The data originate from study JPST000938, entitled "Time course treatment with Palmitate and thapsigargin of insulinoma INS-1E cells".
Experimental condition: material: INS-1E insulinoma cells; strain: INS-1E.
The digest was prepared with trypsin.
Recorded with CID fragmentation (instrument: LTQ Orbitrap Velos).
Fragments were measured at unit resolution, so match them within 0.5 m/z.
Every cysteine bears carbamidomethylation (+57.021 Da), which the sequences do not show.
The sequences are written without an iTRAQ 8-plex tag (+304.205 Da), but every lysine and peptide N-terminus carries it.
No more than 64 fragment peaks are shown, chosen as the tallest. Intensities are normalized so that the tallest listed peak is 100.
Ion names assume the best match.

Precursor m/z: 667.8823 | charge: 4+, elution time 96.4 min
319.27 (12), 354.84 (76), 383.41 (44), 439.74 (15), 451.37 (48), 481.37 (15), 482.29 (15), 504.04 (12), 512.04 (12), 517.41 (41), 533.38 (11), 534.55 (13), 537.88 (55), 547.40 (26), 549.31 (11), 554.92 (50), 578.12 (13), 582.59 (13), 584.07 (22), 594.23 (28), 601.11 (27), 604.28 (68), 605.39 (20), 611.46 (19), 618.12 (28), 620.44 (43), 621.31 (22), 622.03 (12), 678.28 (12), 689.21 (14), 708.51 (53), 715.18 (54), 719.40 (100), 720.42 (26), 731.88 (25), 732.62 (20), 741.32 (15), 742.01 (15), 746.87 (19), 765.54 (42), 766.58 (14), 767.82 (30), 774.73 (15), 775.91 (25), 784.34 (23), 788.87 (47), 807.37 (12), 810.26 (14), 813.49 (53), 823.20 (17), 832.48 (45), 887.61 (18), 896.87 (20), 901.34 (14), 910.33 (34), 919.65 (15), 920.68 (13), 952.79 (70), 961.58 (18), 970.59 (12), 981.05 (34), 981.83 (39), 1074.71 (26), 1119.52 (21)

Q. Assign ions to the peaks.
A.
  451.37 y1
  611.46 y2
  708.51 y3
  354.84 y3^2
  765.54 y4
  383.41 y4^2
  504.04 y6^2
  547.40 y7^2
  620.44 b3
  961.58 b6
  1074.71 b7
  715.18 b10^2
  788.87 b11^2
  832.48 b12^2
  952.79 b14^2
  981.05 b15^2
  823.20 b12-H2O^2
  621.31 b3 iso1
  766.58 y4 iso1

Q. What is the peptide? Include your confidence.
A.
  DVTEVLILQLFSQIGPCK (confidence 99%)

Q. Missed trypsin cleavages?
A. No site was missed.